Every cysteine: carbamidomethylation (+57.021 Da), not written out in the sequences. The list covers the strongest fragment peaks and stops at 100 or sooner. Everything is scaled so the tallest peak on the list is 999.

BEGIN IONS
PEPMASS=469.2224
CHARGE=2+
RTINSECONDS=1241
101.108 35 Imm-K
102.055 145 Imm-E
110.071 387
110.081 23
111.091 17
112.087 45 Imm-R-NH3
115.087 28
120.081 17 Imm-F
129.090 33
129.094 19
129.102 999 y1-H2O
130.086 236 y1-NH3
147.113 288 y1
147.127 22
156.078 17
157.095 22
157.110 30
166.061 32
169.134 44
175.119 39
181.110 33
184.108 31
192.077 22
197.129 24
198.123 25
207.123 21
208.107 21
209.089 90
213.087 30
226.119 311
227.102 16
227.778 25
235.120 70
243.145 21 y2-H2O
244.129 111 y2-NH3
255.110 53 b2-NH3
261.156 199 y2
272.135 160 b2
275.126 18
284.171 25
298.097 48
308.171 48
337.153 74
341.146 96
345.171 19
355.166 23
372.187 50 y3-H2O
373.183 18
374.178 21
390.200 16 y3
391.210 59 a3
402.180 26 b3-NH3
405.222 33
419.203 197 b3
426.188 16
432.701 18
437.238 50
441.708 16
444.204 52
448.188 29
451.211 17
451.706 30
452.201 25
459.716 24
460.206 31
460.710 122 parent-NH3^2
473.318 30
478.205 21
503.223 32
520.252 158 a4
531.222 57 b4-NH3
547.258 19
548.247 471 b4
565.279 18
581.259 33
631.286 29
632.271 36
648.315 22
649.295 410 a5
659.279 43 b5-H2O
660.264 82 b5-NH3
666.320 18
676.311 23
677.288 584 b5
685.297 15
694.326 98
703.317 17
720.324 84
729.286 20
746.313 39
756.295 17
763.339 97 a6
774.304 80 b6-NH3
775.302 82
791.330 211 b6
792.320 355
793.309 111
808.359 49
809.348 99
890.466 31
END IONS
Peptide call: RDFEENK
Probability: 99%
Elemental formula: C39H60N12O15
Precursor error: +0.1 ppm
Explained intensity: 59%
Backbone bonds with an ion: 5 of 6
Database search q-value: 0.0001
Probably mixed in: VAHPQDPHHSSEKPVIHCHK (5+), giving 284.171 (y2) | 308.171 (b3) | 405.222 (b4) | 444.204 (y3) | 581.259 (y4) | 890.466 (y7)

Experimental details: Sample organism: Mus musculus. Study of the PWK/PhJ mouse as a model of diet-induced steatohepatitis with cardiac dysfunction. Male and female mice housed at thermoneutral or room temperature were fed chow or Western diet, and liver and heart tissues were profiled by label-free proteomics. Sample details: strain: PWK/PhJ; material: heart. The peptides result from digestion with trypsin. Acquisition details: instrument Orbitrap Exploris 480, fragmentation HCD.